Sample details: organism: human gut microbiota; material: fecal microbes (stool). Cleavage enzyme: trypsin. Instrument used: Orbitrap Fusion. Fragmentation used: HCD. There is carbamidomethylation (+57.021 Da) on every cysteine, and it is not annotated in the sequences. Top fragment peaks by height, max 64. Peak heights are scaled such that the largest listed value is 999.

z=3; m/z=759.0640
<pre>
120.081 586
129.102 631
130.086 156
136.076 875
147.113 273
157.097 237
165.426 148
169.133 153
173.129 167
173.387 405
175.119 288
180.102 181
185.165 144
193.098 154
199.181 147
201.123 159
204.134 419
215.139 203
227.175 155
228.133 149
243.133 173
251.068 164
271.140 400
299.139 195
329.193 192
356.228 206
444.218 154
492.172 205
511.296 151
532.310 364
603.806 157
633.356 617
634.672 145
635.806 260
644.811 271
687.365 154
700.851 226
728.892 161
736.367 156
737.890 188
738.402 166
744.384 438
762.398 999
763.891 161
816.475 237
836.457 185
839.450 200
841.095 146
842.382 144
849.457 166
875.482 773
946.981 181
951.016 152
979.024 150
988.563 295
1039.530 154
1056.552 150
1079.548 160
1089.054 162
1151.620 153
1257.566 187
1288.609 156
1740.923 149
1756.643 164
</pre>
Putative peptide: VGNLNTHLW[Trp->Kynurenin]TM[Oxidation]LLETGGTIGK (90%)
Monoisotopic mass: 2274.1678 Da
Precursor error: +1.0 ppm
Bonds covered: 12 of 20
Neutral mass: 2274.170 Da
Residues whose order the peaks leave open: V1-G2, L4-H7, T10-M11, G16-I19
Peaks accounted for:
129.102 → a(2)
130.086 → y(1)-NH3
147.113 → y(1)
157.097 → b(2)
199.181 → internal LL-CO
201.123 → y(4)-NH3++
204.134 → y(2)
215.139 → internal TI
227.175 → internal LL
228.133 → internal NL
243.133 → internal LE
271.140 → b(3)
532.310 → y(6)
633.356 → y(7)
700.851 → b(12)++
736.367 → b(7)
744.384 → y(8)-H2O
762.398 → y(8)
849.457 → b(8)
875.482 → y(9)
988.563 → y(10)
1039.530 → b(9)
1079.548 → y(20)-H2O++